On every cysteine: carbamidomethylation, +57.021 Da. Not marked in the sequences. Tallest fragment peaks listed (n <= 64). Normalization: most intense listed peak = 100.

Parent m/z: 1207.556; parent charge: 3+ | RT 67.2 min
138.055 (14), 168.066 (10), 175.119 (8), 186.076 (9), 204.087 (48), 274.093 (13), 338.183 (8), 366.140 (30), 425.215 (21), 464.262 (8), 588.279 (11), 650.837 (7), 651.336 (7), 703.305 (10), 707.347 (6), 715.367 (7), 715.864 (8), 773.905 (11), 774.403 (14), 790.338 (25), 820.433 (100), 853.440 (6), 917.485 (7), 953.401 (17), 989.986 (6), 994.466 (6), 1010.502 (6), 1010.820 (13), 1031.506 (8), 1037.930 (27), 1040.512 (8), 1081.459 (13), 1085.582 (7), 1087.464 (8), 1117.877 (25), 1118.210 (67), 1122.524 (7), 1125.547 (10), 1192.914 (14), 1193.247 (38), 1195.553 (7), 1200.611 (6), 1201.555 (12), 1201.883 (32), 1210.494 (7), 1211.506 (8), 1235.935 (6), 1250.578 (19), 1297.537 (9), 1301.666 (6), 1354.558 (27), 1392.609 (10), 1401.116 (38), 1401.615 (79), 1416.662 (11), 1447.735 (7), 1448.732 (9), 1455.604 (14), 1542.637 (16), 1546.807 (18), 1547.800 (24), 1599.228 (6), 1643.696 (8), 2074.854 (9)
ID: HQVVQDLPPANTFVGTGDTTSTGSEQYSDYSYR
Conf.: 99%
Mods: none | Calculated monoisotopic mass: 3619.6339 Da | Explained intensity: 64% | Order not shown by the fragments: H1-V4, Q5-D6, P9-A10, N11-T12, G15-T19
Assigned peaks:
m/z 175.119: y1
m/z 338.183: y2
m/z 425.215: y3
m/z 464.262: b4
m/z 588.279: y4
m/z 650.837: b12^2
m/z 651.336: b12^2+i
m/z 703.305: y5
m/z 707.347: b6
m/z 715.367: b13-H2O^2
m/z 715.864: b13-NH3^2
m/z 773.905: b14^2
m/z 774.403: b14^2+i
m/z 790.338: y6
m/z 820.433: b7
m/z 917.485: b8
m/z 953.401: y7
m/z 1031.506: b20-NH3^2
m/z 1037.930: y19^2
m/z 1081.459: y8
m/z 1085.582: b10
m/z 1087.464: y20^2
m/z 1125.547: b22-NH3^2
m/z 1201.555: parent-H2O^3
m/z 1201.883: parent-NH3^3
m/z 1210.494: y9
m/z 1211.506: y9+i
m/z 1297.537: y10
m/z 1354.558: y11
m/z 1392.609: y26-NH3^2
m/z 1401.116: y26^2
m/z 1401.615: y26^2+i
m/z 1447.735: b13
m/z 1448.732: b13+i
m/z 1455.604: y12
m/z 1542.637: y13
m/z 1546.807: b14
m/z 1547.800: b14+i
m/z 1643.696: y14
m/z 2074.854: y19

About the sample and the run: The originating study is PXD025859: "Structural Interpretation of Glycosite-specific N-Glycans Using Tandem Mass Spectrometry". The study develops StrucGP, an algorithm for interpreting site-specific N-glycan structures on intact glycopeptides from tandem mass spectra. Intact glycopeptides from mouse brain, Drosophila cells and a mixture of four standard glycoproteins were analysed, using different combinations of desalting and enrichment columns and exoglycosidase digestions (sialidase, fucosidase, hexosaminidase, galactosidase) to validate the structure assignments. Experimental condition: organism: Mus musculus; material: brain; treatment: untreated; extract: MAX glycopeptide enrichment. Digested with trypsin. The peptide ions were fragmented by HCD; the mass spectrometer was Orbitrap Fusion Lumos.